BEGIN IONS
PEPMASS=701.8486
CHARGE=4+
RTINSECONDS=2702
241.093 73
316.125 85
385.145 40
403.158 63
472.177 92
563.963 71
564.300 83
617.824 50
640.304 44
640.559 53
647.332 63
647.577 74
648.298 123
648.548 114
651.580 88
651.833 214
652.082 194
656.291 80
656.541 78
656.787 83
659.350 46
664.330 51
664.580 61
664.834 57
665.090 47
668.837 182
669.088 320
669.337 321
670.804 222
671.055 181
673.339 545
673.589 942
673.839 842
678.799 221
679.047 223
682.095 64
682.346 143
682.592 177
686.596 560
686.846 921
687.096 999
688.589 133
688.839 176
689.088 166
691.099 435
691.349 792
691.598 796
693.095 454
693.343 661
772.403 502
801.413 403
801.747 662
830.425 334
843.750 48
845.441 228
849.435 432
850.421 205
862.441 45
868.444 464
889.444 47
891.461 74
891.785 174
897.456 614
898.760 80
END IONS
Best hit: [Carbamyl]-ASGGSSPNQASKPSASLSSHNRPPVQGR [35%]
Fragment assignments: 241.093 b3-H2O, 316.125 b4, 385.145 b5-H2O, 403.158 b5, 472.177 b6-H2O, 563.963 y16+++, 564.300 y16+++ iso1, 617.824 y11++, 651.580 y26++++, 651.833 y26++++ iso1, 652.082 y26++++ iso2, 659.350 y19+++, 673.339 y27++++, 673.589 y27++++ iso1, 673.839 y27++++ iso2, 772.403 y22+++, 801.413 y23+++, 801.747 y23+++ iso1, 830.425 y24+++, 845.441 y16++, 849.435 y25+++, 868.444 y26+++, 897.456 y27+++

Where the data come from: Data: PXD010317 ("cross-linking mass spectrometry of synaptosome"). Sample species: Mus musculus. Sample details: run type: fraction series; strain: C57BL/6; material: hippocampus; extract: synaptosome fraction; treatment: DSSO cross-linking; fraction: SCX fraction 17. The protein sample was treated with trypsin for digestion. The instrument was LTQ Orbitrap Elite, and the fragmentation method was CID.